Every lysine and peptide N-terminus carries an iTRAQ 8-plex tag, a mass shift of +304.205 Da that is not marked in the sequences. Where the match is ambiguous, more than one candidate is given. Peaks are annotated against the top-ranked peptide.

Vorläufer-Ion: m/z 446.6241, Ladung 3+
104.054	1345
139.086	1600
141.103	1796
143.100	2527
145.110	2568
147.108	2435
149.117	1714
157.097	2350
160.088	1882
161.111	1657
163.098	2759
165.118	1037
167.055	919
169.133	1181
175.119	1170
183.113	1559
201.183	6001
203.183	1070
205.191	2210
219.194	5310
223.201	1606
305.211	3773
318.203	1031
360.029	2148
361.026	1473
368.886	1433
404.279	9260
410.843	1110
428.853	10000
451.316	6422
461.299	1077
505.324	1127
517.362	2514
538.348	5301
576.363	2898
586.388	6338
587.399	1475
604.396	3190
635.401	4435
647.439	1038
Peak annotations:
- y1+, 451.32
- y2+, 538.35
- y3+, 635.40
- y3++, 318.20
- b1+, 404.28
- b2+, 517.36
- b3+, 604.40
- b3-H2O+, 586.39
- intact tag, 305.21
Match: VISVPSK
Probability: 95%
Theoretical neutral mass: 1336.8540 Da
Intensity explained: 38%
Cleavages seen: 6 of 6
Order taken from the database: none

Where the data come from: Sample species: Acanthochromis polyacanthus. Sample conditions: material: whole brain; time: juvenile, 5 weeks old; extract: protein, tryptic peptides, SCX fractionated; mixed channels: control and elevated CO2 (short-term, long-term, inter-generational) for sensitive and tolerant parental phenotypes. The protein sample was treated with trypsin for digestion. Instrument = Q Exactive HF.